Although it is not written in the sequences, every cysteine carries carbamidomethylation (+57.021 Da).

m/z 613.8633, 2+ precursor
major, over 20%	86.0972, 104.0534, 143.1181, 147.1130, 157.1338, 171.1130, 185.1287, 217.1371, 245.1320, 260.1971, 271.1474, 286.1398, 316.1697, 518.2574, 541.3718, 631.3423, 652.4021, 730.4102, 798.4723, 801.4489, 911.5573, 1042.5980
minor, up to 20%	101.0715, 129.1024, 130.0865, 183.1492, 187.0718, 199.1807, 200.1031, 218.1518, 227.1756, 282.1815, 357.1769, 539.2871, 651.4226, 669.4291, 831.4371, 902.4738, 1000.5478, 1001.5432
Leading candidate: ALMLEQPAIIK, 0.99
Elemental formula: C56H99N13O15S
Monoisotopic mass: 1225.7104 Da
Mass error: +1.3 ppm
Share of listed intensity explained: 68%
Protein match: ArsC family reductase (GPY51_00970, A0A6L9JL83)
Protein positions: 89-99
Precursor neutral mass: 1225.712 Da
Ion assignments: 147.1130 y1+ +K, 260.1971 y2+ +I, 541.3718 y5+ +PAI, 669.4291 y6+ +Q, 798.4723 y7+ +E, 911.5573 y8+ +L, 1042.5980 y9+ +M, 185.1287 b2+ +AL, 316.1697 b3+ +M, 129.1024 y1-H2O+, 130.0865 y1-NH3+, 652.4021 y6-NH3+, 157.1338 a2+, 199.1807 II-CO internal, 217.1371 LM-CO internal, 227.1756 II internal, 245.1320 LM internal, 282.1815 PAI internal, 86.0972 immonium L/I, 101.0715 immonium Q, 104.0534 immonium M

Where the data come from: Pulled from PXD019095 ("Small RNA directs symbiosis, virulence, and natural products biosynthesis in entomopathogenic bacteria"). The sample was sourced from Photorhabdus laumondii. enzyme=trypsin. Acquisition was done on Q Exactive.